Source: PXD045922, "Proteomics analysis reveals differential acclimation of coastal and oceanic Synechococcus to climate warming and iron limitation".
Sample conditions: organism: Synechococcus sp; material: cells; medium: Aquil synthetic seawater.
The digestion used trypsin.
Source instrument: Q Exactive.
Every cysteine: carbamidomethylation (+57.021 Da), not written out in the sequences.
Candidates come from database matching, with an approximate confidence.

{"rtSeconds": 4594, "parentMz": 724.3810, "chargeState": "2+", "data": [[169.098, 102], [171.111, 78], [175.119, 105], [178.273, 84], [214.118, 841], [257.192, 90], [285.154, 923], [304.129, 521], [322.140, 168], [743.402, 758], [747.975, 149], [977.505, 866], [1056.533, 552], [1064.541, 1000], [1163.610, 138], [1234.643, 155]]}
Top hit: VNAVSPTYAQEIR
Posterior probability: 90%
Alternatives: -
Calculated mass: 1446.7467 Da; Mass error: +0.5 ppm; Backbone bonds with an ion: 5 of 12; Measured neutral mass: 1446.747 Da; Order not shown by the fragments: V1-N2, P6-I12
Interpreted peaks:
* 1064.541 = y9
* 285.154 = b3
* 977.505 = y8
* 214.118 = b2
* 1234.643 = y11
* 1163.610 = y10
* 175.119 = y1